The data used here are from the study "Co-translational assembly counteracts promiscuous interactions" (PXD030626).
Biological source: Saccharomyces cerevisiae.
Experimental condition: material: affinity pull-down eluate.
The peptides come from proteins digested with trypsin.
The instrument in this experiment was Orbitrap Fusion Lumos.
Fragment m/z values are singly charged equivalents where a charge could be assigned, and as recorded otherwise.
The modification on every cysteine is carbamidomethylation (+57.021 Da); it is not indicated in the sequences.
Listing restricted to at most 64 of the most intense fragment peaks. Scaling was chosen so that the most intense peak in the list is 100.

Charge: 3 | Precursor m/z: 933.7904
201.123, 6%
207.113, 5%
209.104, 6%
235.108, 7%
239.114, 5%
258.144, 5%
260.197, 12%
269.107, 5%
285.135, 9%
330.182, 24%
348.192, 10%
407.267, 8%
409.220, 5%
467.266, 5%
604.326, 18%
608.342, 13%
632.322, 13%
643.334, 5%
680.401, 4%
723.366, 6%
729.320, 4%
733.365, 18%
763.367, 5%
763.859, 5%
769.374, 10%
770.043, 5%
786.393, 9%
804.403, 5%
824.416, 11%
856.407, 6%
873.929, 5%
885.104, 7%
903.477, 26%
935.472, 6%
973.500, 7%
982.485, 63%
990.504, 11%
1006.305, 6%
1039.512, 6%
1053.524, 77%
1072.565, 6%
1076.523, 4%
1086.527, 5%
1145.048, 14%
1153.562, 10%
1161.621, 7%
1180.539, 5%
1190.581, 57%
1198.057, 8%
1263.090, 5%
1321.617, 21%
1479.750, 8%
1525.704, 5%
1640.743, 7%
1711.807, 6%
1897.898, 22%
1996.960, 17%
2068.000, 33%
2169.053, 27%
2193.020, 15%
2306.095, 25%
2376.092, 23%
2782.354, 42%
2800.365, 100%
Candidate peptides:
- FSLFHTAVSVANGFMHAGTTDNSFIK, confident
Molecular formula: C127H187N33O37S
Matched intensity: 55%
Bonds covered: 18 of 25
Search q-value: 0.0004
Protein: 26S proteasome regulatory subunit RPN2 (RPN2, P32565)
Location: 325-350
Organism: Saccharomyces cerevisiae
Precursor neutral mass: 2798.349 Da
Stretches of unproven order: F1-S2, F4-H5, V10-N12, G13-F14, G18-T19, I25-K26
Fragment assignments:
ion	m/z
internal-SL	201.12
a2	207.11
internal-HA	209.10
b2	235.11
internal-HT	239.11
internal-AVS	258.14
y2	260.20
internal-MH	269.11
internal-FH	285.14
b3-H2O	330.18
b3	348.19
y3	407.27
internal-HTAV	409.22
a5	604.33
y5	608.34
b5	632.32
y6	723.37
b6	733.37
y14++	763.37
b7-H2O	786.39
b7	804.40
y7	824.42
b16++	873.93
b8	903.48
y9	982.49
b9	990.50
y10	1053.52
y11	1190.58
y12	1321.62
y14	1525.70
b22	2306.10
b23-NH3	2376.09